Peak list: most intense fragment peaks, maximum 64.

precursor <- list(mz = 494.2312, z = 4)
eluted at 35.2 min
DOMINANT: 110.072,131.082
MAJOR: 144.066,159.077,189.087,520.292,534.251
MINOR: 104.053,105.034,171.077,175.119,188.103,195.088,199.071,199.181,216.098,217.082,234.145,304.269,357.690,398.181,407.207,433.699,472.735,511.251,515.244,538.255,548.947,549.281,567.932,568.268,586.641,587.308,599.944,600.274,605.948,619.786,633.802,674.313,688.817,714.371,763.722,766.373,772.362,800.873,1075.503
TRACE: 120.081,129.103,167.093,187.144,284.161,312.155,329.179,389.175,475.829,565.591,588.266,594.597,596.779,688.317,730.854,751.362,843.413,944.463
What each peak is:
y1: 175.119
y3: 407.207
y4: 520.292
y5²⁺: 329.179
y6: 714.371
y6²⁺: 357.690
y7: 843.413
y8: 944.463
y8²⁺: 472.735
y9: 1075.503
y9²⁺: 538.255
y10²⁺: 619.786
y11²⁺: 688.317
y13²⁺: 772.362
y13³⁺: 515.244
y14²⁺: 800.873
y14³⁺: 534.251
y15³⁺: 567.932
y16³⁺: 605.948
b2: 159.077
a2: 131.082
int(GH-CO): 167.093
int(NT-CO): 188.103
int(GH): 195.088
int(NT): 216.098
Imm-M: 104.053
Imm-H: 110.072
y15³⁺ 13C: 568.268
Peptide call: SANTGPAHYMTEGHLTMR (99%)
Mods: none | Chemical formula: C82H128N26O27S2 | Calculated monoisotopic mass: 1972.8884 Da | Share of listed intensity explained: 60% | Source protein: Dual specificity tyrosine-phosphorylation-regulated kinase 1A (DYRK1A, Q13627) | Protein positions: 723-740 | Species: Homo sapiens | Measured neutral mass: 1972.896 Da | Order not shown by the fragments: S1-A2, P6-A7, T16-M17

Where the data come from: Organism(s): Homo sapiens. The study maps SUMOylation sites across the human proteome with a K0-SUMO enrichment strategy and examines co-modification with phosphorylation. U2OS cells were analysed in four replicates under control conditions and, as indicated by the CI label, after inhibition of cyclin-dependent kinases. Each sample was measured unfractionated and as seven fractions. Sample details: strain: U2OS; material: cells; extract: SUMO-modified peptides enriched; method: Q Exactive HF, fractionated; fraction: fraction 4. Fragmentation | HCD.